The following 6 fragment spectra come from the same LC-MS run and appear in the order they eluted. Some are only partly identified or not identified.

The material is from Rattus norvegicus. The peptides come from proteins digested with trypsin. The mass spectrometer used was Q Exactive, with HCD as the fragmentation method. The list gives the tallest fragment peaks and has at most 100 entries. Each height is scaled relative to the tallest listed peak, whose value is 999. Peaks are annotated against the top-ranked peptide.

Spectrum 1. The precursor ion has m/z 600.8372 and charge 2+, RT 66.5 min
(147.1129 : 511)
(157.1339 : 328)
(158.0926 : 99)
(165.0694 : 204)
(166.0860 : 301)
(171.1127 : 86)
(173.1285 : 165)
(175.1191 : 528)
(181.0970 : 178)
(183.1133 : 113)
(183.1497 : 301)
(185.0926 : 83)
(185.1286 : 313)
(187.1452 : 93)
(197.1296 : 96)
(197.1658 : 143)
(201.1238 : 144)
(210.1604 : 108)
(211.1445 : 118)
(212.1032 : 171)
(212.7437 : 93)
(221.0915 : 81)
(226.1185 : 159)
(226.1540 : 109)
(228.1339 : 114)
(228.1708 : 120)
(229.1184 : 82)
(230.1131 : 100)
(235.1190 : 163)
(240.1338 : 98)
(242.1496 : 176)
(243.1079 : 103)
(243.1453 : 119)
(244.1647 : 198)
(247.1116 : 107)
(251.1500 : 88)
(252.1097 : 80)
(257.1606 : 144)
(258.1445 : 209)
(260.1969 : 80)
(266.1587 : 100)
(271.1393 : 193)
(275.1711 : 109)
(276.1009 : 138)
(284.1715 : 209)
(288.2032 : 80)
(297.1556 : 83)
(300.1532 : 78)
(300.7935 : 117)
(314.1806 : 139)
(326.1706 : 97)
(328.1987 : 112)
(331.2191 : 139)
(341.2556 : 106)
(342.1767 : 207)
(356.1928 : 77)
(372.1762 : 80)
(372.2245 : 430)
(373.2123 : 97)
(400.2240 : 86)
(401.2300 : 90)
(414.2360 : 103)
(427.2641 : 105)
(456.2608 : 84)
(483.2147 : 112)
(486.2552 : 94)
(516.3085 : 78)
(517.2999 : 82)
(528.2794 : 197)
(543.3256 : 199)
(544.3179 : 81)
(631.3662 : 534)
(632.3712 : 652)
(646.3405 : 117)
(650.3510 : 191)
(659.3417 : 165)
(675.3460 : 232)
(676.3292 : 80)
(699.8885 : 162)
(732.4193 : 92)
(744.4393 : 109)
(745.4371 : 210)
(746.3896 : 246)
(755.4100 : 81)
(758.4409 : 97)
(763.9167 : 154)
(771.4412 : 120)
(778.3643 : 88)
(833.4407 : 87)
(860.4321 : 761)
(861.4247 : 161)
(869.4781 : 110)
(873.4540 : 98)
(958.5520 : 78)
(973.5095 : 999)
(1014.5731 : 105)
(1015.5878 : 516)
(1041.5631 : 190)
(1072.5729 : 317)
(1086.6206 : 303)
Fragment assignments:
mz,ion
147.1129,y(1)
210.1604,b(2)-H2O
211.1445,b(2)-NH3
228.1708,b(2)
260.1969,y(2)
328.1987,b(6)-H2O^2+
341.2556,b(3)
414.2360,y(4)
528.2794,y(5)
675.3460,y(6)
746.3896,y(7)
860.4321,y(8)
973.5095,y(9)
1072.5729,y(10)
ID: KVINAFND(-18.01)GLK (prob. 85%)
PTMs: dehydration on D8
Share of listed intensity explained: 23%
Backbone bonds with an ion: 9 of 10
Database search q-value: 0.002
Neutral mass: 1199.660 Da

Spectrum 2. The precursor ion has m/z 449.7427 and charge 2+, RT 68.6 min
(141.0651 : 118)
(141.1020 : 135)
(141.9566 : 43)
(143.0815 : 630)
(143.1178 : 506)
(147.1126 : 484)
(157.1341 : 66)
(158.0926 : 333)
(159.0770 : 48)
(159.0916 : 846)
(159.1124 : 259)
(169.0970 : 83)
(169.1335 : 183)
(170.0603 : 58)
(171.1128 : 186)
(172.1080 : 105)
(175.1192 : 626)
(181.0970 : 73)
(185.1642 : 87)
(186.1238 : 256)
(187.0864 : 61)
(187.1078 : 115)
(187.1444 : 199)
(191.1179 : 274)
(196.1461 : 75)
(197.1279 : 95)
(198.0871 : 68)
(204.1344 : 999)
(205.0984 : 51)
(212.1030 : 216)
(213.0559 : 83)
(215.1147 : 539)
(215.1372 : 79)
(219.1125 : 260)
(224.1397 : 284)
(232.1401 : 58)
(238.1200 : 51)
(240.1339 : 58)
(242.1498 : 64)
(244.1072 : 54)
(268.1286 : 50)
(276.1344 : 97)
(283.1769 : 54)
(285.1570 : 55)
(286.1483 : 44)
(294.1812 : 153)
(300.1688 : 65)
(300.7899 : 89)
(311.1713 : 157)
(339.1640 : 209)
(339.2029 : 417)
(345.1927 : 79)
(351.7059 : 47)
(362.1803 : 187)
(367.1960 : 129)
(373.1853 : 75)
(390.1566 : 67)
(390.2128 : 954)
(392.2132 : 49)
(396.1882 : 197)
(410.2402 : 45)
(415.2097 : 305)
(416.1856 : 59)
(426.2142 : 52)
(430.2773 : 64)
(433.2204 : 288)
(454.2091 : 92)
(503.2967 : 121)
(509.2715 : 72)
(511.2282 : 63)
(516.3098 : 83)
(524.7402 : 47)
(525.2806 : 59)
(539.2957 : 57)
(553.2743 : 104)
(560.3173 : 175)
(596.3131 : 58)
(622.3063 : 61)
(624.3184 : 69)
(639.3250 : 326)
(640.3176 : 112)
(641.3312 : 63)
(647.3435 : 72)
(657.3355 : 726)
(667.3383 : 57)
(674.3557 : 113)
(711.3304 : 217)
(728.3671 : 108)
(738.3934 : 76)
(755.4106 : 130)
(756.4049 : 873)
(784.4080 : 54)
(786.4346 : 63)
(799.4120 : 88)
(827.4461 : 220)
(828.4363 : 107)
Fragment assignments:
mz,ion
143.0815,b(2)
143.1178,internal-AV-CO
147.1126,y(1)
159.0916,Imm-W
171.1128,internal-AV
186.1238,y(2)-H2O
187.1078,y(2)-NH3
204.1344,y(2)
224.1397,b(3)-H2O
242.1498,b(3)
244.1072,internal-WG
268.1286,internal-AVN(-17.03)
300.1688,internal-LW
311.1713,a(4)
339.1640,b(4)
367.1960,internal-VN(-17.03)GL
373.1853,y(3)-NH3
390.2128,y(3)
396.1882,b(5)
454.2091,internal-N(-17.03)GLW
503.2967,y(4)
509.2715,b(6)
560.3173,y(5)
657.3355,y(6)
756.4049,y(7)
827.4461,y(8)
ID: AAVN(-17.03)GLWGK (prob. 75%)
Neutral mass: 897.471 Da

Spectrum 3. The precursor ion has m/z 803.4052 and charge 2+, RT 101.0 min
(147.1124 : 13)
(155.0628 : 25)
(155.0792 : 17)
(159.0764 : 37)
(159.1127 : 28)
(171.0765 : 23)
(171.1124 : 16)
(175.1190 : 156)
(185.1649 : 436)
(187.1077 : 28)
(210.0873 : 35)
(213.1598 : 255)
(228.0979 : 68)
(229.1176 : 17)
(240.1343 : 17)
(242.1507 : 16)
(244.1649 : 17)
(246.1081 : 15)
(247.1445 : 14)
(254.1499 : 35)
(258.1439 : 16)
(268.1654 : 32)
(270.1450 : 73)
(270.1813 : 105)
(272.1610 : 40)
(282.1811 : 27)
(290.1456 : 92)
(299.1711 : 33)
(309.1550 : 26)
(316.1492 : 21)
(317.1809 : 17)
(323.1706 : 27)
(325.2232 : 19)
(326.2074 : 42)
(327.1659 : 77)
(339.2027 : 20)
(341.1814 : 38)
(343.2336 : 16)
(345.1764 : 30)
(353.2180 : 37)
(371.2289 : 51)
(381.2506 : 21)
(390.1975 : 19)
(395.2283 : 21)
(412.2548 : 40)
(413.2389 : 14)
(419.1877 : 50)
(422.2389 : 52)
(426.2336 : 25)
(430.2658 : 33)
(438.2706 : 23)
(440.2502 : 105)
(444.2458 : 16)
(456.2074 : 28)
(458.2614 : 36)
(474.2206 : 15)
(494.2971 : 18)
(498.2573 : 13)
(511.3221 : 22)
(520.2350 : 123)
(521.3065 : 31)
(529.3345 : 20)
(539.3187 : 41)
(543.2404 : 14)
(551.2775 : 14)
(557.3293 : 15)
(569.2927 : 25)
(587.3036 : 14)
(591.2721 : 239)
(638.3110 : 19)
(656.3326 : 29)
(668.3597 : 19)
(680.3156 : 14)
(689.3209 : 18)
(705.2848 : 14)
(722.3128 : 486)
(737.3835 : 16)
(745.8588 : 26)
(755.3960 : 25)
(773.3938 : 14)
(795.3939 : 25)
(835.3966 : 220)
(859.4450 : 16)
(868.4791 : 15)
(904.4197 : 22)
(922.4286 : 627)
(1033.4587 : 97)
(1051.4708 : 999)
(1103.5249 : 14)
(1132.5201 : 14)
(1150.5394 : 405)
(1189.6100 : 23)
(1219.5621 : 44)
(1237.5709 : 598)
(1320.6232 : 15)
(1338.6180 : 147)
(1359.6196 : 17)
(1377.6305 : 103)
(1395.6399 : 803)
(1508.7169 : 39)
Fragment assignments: nothing assigned
ID: no reliable match
Neutral mass: 1604.796 Da

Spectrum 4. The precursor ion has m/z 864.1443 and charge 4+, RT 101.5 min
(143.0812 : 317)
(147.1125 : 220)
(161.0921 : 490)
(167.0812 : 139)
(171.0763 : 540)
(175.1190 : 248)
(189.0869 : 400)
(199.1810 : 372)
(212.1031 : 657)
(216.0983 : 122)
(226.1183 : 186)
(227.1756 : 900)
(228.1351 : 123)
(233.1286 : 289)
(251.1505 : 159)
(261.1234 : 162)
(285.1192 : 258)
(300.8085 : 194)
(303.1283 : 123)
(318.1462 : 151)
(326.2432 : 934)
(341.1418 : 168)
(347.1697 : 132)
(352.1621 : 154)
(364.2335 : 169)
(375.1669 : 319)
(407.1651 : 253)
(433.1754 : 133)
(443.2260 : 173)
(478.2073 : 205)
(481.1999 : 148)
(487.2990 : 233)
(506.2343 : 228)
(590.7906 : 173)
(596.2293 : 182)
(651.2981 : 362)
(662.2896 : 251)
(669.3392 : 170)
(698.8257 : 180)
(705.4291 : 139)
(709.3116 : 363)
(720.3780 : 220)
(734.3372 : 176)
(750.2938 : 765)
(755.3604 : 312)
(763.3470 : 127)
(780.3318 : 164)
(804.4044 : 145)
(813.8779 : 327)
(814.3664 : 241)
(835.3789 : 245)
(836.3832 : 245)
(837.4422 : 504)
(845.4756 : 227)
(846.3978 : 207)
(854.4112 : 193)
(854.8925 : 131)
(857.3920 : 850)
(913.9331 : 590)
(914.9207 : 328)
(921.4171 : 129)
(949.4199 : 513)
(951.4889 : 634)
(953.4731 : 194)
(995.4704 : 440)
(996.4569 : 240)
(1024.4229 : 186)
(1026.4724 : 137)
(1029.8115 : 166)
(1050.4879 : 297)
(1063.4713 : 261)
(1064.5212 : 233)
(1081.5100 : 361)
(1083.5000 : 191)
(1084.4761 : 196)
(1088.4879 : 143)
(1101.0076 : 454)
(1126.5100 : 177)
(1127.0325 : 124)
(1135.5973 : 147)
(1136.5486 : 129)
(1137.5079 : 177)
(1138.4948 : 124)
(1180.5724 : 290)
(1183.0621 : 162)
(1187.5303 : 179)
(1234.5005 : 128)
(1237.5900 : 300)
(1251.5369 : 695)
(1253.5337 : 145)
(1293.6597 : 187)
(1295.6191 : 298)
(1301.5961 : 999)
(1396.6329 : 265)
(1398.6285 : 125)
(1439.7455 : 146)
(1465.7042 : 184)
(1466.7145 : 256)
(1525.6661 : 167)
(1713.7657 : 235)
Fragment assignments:
mz,ion
147.1125,y(1)
161.0921,a(2)
171.0763,b(2)-H2O
189.0869,b(2)
285.1192,b(3)-H2O
303.1283,b(3)
341.1418,internal-PQD
375.1669,internal-M(+15.99)IN
590.7906,y(9)^2+
698.8257,y(11)^2+
734.3372,y(18)^3+
763.3470,y(12)^2+
780.3318,b(7)
813.8779,y(13)^2+
837.4422,y(6)
857.3920,y(14)^2+
913.9331,y(15)^2+
995.4704,y(16)^2+
1024.4229,b(9)
1050.4879,y(26)^3+
1081.5100,y(8)
1088.4879,y(27)^3+
1101.0076,y(18)^2+
1137.5079,b(10)
1180.5724,y(9)
1234.5005,b(11)-NH3
1251.5369,b(11)
1295.6191,y(10)
1396.6329,y(11)
1398.6285,b(13)-CH4SO
1525.6661,y(12)
1713.7657,y(14)
ID: STNPQDHPM(+15.99)INPNYLSTETDVEDFRQC(+57.02)VK at M+2 (prob. 85%); STNPQDHP(+15.99)MINPNYLSTETDVEDFRQC(+57.02)VK at M+2 (prob. 10%)
PTMs: oxidation on M9 and carbamidomethylation on C27
Share of listed intensity explained: 36%
Backbone bonds with an ion: 17 of 28
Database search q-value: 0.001
Neutral mass: 3452.548 Da (M+2 peak)

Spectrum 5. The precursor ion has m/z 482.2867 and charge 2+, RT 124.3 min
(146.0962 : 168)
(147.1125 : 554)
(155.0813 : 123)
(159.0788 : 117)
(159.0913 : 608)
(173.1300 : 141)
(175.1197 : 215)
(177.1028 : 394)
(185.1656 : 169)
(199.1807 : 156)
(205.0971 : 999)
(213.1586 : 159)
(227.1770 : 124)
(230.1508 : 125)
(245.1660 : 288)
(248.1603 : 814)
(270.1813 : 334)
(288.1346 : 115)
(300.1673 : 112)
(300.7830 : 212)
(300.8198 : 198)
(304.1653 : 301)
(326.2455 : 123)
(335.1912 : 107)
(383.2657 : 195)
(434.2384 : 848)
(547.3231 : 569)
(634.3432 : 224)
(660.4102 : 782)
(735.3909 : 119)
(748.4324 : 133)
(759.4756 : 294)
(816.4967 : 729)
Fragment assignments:
mz,ion
147.1125,y(1)
159.0913,Imm-W
177.1028,a(2)
185.1656,internal-VL-CO
199.1807,internal-LL-CO
205.0971,b(2)
213.1586,internal-VL
227.1770,internal-LL
230.1508,y(2)-H2O
248.1603,y(2)
270.1813,internal-GVL
288.1346,internal-WT
304.1653,b(3)
326.2455,internal-VLL
383.2657,internal-GVLL
434.2384,y(3)
547.3231,y(4)
660.4102,y(5)
759.4756,y(6)
816.4967,y(7)
ID: FGVLLWTK (prob. 99%)
PTMs: none
Share of listed intensity explained: 80%
Backbone bonds with an ion: 7 of 7
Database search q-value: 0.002
Neutral mass: 962.559 Da

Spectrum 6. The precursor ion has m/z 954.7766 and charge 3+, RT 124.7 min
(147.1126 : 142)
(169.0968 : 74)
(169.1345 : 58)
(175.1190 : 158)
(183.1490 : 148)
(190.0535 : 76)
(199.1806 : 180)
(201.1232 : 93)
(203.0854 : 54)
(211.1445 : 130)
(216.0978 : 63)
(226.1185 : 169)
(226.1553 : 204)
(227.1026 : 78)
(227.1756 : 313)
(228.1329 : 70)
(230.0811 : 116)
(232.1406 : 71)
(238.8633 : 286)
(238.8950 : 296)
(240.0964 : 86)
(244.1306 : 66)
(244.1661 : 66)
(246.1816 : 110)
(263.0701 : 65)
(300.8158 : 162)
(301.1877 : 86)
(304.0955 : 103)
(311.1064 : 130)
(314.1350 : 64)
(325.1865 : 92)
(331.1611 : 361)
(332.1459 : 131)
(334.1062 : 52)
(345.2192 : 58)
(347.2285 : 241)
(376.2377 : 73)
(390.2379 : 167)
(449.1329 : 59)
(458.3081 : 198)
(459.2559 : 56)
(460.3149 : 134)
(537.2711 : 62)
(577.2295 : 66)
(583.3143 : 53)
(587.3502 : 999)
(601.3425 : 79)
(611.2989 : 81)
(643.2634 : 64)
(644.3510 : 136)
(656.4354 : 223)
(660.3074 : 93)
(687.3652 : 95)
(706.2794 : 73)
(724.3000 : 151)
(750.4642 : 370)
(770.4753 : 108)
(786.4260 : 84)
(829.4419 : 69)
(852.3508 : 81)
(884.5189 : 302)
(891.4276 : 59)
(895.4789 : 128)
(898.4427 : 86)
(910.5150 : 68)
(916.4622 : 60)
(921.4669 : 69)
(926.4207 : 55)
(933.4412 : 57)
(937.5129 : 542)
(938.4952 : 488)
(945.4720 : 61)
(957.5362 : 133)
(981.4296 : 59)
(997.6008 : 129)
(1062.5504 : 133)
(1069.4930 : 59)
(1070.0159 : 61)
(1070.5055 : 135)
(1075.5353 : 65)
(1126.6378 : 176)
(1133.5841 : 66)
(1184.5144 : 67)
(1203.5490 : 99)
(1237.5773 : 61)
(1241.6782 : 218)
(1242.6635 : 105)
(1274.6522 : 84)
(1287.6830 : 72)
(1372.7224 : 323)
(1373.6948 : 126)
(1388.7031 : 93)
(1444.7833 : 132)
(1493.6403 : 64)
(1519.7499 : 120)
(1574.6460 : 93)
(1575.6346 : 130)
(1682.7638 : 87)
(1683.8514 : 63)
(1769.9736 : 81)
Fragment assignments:
mz,ion
216.0978,y(2)-H2O
314.1350,y(3)-NH3
331.1611,y(3)
334.1062,b(3)
449.1329,b(4)
459.2559,y(4)
577.2295,b(5)
644.3510,y(11)^2+
687.3652,y(6)
706.2794,b(6)-H2O
724.3000,b(6)
786.4260,y(7)
898.4427,y(8)-NH3
933.4412,precursor-CH4SO^3+
1062.5504,y(9)
1070.0159,y(18)^2+
1287.6830,y(11)
1575.6346,b(13)
ID: GEM(+15.99)DKFPTFN(+0.98)FEDPKFEVLDKPQS (prob. 80%)
Neutral mass: 2861.308 Da